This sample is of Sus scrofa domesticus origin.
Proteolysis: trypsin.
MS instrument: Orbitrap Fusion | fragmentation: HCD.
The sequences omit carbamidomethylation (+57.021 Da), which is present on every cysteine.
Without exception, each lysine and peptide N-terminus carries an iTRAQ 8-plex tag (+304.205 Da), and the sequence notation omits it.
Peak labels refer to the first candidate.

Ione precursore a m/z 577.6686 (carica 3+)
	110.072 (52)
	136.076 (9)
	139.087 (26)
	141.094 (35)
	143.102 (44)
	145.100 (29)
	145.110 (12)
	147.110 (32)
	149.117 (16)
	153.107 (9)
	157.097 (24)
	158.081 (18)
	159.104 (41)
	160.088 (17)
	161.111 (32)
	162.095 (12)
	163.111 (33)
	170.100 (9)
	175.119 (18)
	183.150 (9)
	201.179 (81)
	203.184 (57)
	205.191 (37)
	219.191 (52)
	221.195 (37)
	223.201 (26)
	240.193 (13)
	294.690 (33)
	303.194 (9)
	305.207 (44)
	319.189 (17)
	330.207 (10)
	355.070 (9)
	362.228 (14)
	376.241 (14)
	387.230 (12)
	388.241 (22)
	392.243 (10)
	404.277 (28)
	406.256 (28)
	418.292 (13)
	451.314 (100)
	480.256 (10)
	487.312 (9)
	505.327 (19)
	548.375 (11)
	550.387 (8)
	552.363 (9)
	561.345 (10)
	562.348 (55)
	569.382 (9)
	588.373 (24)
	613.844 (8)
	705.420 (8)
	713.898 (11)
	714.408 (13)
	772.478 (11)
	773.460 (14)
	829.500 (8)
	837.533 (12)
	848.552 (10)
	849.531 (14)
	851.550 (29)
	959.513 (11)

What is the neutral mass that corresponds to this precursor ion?
1729.984 Da. Working: subtract the proton mass 1.00728 from the m/z, then multiply by 3.

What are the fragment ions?
110.072 [H immonium] | 294.690 [y2^2+] | 330.207 [y3^2+] | 387.230 [y5^2+] | 406.256 [b1] | 451.314 [y1] | 480.256 [y7^2+] | 487.312 [b2-H2O] | 505.327 [b2] | 562.348 [b3] | 588.373 [y2] | 613.844 [y10^2+] | 772.478 [b5] | 773.460 [y5] | 829.500 [b6] | 959.513 [y7]

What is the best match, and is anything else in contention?
TVGPLGEGGAHK
ID confidence: 99%
Other candidates: n/a

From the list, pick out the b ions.
b1, b2, b3, b5 and b6.

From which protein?
Filamin A, alpha (FLNA, A0A0B8RSX6), residues 2221 to 2232.

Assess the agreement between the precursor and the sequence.
Calc. m/z 577.6718, error -5.6 ppm.